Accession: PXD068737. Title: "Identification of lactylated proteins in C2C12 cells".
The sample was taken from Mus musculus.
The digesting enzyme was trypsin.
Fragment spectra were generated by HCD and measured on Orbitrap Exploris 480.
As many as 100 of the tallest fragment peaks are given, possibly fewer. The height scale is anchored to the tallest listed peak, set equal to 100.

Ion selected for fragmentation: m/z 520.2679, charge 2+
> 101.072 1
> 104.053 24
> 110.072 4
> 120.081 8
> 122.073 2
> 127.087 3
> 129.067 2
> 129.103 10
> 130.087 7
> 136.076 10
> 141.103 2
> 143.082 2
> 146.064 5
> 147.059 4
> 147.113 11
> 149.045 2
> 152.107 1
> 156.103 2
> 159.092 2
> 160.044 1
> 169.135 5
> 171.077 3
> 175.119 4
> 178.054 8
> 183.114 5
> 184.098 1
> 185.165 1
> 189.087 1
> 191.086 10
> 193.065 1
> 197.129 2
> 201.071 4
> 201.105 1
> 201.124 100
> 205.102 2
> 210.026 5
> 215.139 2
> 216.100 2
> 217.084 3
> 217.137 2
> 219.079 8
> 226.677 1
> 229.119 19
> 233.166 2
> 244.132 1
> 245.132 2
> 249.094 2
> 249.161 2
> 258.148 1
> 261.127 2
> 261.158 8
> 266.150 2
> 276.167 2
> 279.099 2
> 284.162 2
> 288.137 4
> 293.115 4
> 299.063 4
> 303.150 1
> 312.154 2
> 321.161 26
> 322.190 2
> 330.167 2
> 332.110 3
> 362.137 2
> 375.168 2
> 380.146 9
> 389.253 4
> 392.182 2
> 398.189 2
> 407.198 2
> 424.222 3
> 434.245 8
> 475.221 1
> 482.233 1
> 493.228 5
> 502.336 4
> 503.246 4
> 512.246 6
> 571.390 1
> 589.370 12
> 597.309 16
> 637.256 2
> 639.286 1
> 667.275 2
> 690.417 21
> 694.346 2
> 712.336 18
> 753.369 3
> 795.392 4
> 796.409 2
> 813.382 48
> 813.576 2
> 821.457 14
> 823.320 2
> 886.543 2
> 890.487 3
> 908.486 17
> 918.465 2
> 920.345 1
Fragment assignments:
mz,ion
175.119,y1 +R
276.167,y2 +T
389.253,y3 +L
502.336,y4 +I
589.370,y5 +S
690.417,y6 +T
821.457,y7 +M
908.486,y8 +S
219.079,b2 +MS
890.487,y8-H2O
201.071,b2-H2O
332.110,b3-H2O
191.086,a2
104.053,imm. M
Peptide: MSMTSILTR
Confidence in the match: 99%
Competing matches: none in contention
Formula: C42H78N12O14S2
Theoretical neutral mass: 1038.5202 Da
Mass error: +1.0 ppm
Explained intensity: 22%
Bonds covered: 8 of 8
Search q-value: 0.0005
Measured neutral mass: 1038.521 Da
Order taken from the database: none